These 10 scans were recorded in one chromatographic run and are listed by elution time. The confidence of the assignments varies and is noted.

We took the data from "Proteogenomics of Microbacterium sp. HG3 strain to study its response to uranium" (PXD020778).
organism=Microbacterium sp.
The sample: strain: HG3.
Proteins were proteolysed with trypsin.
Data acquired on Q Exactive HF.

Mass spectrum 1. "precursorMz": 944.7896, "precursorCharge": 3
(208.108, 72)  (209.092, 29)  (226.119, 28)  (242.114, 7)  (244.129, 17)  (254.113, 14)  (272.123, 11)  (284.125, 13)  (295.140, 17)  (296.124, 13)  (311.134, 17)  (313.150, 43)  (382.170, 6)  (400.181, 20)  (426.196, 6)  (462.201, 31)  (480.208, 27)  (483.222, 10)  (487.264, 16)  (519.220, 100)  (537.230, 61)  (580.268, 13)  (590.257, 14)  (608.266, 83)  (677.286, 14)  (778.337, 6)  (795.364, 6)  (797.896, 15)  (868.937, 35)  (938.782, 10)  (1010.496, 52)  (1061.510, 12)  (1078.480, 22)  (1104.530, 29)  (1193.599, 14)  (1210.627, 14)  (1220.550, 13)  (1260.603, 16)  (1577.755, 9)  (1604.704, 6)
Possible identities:
#1 QPSPSGASTPADAAPASEPASAGSPRPQSR, probability 90%
Modified residues: none | Precursor mass error: +1.3 ppm
Annotation: y4 487.264 | y12 1210.627 | y16^2+ 797.896 | y18^2+ 868.937 | y21^2+ 1010.496 | y23^2+ 1104.530 | y27^2+ 1260.603 | b2 226.119 | b3 313.150 | y12-NH3 1193.599 | y16-NH3 1577.755 | b2-H2O 208.108 | b2-NH3 209.092 | b3-H2O 295.140 | b3-NH3 296.124 | b5-NH3 480.208 | b6-NH3 537.230 | b7-NH3 608.266 | b9-H2O 795.364 | b12-H2O 1078.480 | b14-H2O 1220.550 | b18-H2O 1604.704 | parent-H2O^3+ 938.782 | PSG internal 242.114 | SPS-H2O internal 254.113 | SPS internal 272.123 | PAD internal 284.125 | PSGAS internal 400.181 | PSPSG internal 426.196

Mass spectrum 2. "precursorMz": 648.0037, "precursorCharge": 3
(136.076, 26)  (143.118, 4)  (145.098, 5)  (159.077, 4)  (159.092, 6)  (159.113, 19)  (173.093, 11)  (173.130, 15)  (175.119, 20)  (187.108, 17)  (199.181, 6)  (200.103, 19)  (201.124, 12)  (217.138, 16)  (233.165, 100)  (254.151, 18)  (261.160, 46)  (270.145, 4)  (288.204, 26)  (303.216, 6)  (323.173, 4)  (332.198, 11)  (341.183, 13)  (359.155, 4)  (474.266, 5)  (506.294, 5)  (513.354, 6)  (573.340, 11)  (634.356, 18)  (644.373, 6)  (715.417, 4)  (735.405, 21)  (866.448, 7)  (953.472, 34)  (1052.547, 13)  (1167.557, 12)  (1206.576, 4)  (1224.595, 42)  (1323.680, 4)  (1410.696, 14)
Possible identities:
#1 FLATVSVGDVSMTGAGSSKK, probability 99%
Modified residues: none | Precursor mass error: +0.8 ppm
Annotation: y5 506.294 | y7 634.356 | y8 735.405 | y9 866.448 | y10 953.472 | y11 1052.547 | y12 1167.557 | y13 1224.595 | y14 1323.680 | y15 1410.696 | b2 261.160 | b3 332.198 | y13-H2O 1206.576 | a2 233.165 | AT-CO internal 145.098 | TG internal 159.077 | VS-CO internal 159.113 | AT internal 173.093 | TV-CO internal 173.130 | VS internal 187.108 | TV internal 201.124 | SVGD internal 359.155
Another precursor seems to contribute: MIDKHWESAEAAVADIR [z=3] - y1 175.119 | y2 288.204 | y4 474.266 | y5 573.340 | y6 644.373 | y7 715.417

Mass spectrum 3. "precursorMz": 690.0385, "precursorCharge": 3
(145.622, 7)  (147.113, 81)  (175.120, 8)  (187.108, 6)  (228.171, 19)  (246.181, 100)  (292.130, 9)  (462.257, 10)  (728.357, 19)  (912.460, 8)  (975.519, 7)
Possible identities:
#1 DVRIEDLIGRQPVDTDVK, probability 60%
#2 anything else, probability 40%
Annotation: y1 147.113 | y2 246.181 | y4 462.257 | b6 728.357 | y2-H2O 228.171 | a2 187.108

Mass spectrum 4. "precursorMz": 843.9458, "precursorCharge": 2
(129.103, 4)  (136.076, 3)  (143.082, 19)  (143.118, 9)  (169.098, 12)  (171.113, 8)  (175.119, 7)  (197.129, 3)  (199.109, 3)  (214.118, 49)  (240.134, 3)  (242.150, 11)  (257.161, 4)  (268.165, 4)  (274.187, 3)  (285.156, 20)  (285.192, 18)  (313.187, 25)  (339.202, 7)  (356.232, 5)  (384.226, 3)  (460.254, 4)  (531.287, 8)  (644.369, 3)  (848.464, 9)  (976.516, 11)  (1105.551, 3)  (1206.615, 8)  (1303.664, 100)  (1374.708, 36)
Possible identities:
#1 AAAVAPTEQGFLAGVER, probability 98%
Modified residues: none | Precursor mass error: +2.0 ppm
Annotation: y1 175.119 | y4 460.254 | y5 531.287 | y6 644.369 | y8 848.464 | y9 976.516 | y10 1105.551 | y11 1206.615 | y12 1303.664 | y13 1374.708 | b2 143.082 | b3 214.118 | b4 313.187 | b5 384.226 | a4 285.192 | a5 356.232 | AV-CO internal 143.118 | AP internal 169.098 | AV internal 171.113 | PT internal 199.109 | AAV internal 242.150 | VAP internal 268.165 | AVAP internal 339.202

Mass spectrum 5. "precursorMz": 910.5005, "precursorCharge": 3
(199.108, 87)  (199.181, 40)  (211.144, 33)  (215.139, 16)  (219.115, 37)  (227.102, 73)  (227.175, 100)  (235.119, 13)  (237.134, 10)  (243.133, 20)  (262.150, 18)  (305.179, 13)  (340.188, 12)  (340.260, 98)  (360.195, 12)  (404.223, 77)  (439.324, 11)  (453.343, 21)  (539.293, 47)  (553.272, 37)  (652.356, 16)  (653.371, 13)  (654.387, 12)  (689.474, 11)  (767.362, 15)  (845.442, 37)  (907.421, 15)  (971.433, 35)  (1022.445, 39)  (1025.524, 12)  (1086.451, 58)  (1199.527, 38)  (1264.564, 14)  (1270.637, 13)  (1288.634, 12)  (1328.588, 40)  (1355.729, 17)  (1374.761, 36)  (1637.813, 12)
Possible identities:
#1 ILLIVHGTESPVDVRLPEEIDGATR, probability 90%
Modified residues: none | Precursor mass error: +1.4 ppm
Annotation: y4 404.223 | y12 1355.729 | b2 227.175 | b3 340.260 | b4 453.343 | b6 689.474 | b13 1374.761 | a2 199.181 | LPE internal 340.188

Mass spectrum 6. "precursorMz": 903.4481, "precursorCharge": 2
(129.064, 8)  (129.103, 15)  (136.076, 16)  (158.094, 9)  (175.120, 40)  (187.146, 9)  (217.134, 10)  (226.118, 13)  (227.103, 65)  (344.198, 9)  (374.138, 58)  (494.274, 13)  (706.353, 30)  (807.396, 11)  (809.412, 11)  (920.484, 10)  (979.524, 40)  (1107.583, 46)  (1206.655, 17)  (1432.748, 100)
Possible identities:
#1 PEM[+15.9949]PEVQGLSTFLGER, probability 90%
Modified residues: oxidation on M3 | Precursor mass error: +8.4 ppm
Annotation: y1 175.120 | y7 809.412 | y9 979.524 | y10 1107.583 | y11 1206.655 | y13 1432.748 | b2 227.103 | b3 374.138 | y1-NH3 158.094

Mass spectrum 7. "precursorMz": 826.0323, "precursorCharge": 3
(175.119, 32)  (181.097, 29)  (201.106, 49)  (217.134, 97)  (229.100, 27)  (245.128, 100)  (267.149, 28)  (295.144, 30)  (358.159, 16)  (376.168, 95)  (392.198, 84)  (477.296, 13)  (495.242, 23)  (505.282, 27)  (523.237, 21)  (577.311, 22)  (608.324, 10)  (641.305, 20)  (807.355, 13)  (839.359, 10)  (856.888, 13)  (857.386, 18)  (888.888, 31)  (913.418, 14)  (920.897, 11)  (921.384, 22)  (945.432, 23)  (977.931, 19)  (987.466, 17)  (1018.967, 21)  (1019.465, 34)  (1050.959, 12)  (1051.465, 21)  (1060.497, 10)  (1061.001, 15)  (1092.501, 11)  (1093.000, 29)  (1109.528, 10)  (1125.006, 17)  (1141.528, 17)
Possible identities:
#1 MPFFLYSLEEM[+15.9949]RC[+57.0215]DM[+15.9949]TAFR, probability 90%
Modified residues: oxidation on M11, carbamidomethylation on C13 and oxidation on M15 | Precursor mass error: +0.8 ppm
Annotation: y1 175.119 | y5 641.305 | y13^2+ 839.359 | y14^2+ 920.897 | y16^2+ 1050.959 | b2 229.100 | b3 376.168 | b4 523.237 | y5-CH4SO 577.311 | y13-CH4SO^2+ 807.355 | y14-CH4SO^2+ 888.888 | y16-CH4SO^2+ 1018.967 | b3-H2O 358.159 | a2 201.106 | a4 495.242 | PFF internal 392.198 | PFFL internal 505.282 | y16-CH4SO^2+ 13C 1019.465 | y16^2+ 13C 1051.465

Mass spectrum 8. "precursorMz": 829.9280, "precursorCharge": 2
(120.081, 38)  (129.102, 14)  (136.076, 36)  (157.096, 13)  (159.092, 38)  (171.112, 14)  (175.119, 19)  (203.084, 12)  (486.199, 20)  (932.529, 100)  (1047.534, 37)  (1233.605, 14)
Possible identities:
#1 LGAPSWDPTVIAFER, probability 90%
Modified residues: none | Precursor mass error: -3.0 ppm | Protein: 1,4-alpha-glucan branching enzyme GlgB (glgB, A0A4Y4B6P6)
Annotation: y1 175.119 | y8 932.529 | y9 1047.534 | y10 1233.605 | b2 171.112 | PSWD internal 486.199 | immonium F 120.081 | immonium W 159.092

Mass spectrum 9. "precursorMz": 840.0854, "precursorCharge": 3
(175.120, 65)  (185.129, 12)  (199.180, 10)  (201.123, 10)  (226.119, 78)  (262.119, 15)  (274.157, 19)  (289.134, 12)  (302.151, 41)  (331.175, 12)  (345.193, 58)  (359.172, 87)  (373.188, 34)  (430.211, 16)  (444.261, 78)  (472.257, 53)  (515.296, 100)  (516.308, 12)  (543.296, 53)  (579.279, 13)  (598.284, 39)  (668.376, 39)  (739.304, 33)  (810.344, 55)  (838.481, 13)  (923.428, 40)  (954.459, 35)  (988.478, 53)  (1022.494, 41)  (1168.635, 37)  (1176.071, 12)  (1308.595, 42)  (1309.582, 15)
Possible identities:
#1 APGFGIPSLRVDGNDVLAC[+57.0215]MAAMR, probability 90%
Modified residues: carbamidomethylation on C19 | Precursor mass error: +2.1 ppm
Annotation: y1 175.120 | y5 579.279 | y6 739.304 | y7 810.344 | y8 923.428 | y9 1022.494 | y12 1308.595 | y18^2+ 988.478 | b3 226.119 | b4 373.188 | b5 430.211 | b6 543.296 | y2-NH3 289.134 | a4 345.193 | a6 515.296 | LA internal 185.129 | SL internal 201.123 | GFG internal 262.119 | PGF internal 302.151 | PGFG internal 359.172 | PGFGI internal 472.257 | PSLRVD internal 668.376

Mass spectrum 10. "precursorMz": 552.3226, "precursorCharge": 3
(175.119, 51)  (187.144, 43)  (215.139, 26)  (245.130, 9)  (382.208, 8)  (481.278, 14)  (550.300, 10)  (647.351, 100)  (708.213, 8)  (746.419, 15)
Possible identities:
#1 TLTPGLNVLVPFIDR, probability 90%
Modified residues: none | Precursor mass error: +0.3 ppm
Annotation: y1 175.119 | y4 550.300 | y5 647.351 | y6 746.419 | b2 215.139 | a2 187.144 | PF internal 245.130 | PGLN internal 382.208 | PGLNV internal 481.278